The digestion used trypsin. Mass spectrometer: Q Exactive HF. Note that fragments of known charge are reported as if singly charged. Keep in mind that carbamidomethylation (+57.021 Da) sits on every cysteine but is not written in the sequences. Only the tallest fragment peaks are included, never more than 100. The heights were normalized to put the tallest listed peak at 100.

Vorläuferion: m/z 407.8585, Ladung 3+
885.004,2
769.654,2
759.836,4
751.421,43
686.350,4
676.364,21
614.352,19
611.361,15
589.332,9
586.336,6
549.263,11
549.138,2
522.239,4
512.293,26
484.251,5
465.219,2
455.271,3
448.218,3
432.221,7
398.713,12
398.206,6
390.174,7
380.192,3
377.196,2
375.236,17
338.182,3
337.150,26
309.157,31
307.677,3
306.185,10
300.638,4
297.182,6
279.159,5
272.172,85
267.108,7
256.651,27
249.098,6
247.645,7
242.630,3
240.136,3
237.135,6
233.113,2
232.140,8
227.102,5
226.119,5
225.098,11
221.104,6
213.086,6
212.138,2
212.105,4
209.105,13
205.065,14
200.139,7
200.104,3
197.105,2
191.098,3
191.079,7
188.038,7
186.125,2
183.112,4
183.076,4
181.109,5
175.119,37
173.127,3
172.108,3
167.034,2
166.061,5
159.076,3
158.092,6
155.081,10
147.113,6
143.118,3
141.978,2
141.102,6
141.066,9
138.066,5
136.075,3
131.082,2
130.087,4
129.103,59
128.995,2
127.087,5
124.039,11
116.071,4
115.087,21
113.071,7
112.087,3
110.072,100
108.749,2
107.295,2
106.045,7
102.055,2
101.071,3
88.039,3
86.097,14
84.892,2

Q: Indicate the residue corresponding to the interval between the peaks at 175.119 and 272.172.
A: A residue mass of 97.053, that of proline (P), matches the observed gap of 97.053.

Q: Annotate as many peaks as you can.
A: immonium H 110.072 | y2 272.172 | y1 175.119 | b2 209.105 | y1-NH3 158.092 | a2 181.109 | y4 484.251 | b6 522.239 | immonium D 88.039 | y4²⁺ 242.630 | int AAG 200.104 | immonium R-NH3 112.087 | immonium Q 101.071 | b5 465.219 | b5²⁺ 233.113

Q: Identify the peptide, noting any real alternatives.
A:
1) HAAGQGTDPDPR (very high, 99%)

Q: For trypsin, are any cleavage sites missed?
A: Zero missed sites.

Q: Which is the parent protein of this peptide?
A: Mycothiol-dependent maleylpyruvate isomerase metal-binding domain-containing protein (SRIMR7_28865, A0ABY3Z8P4), residues 167 to 178.

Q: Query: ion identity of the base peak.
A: The ion at m/z 110.072 is immonium H, corresponding to the immonium ion of histidine.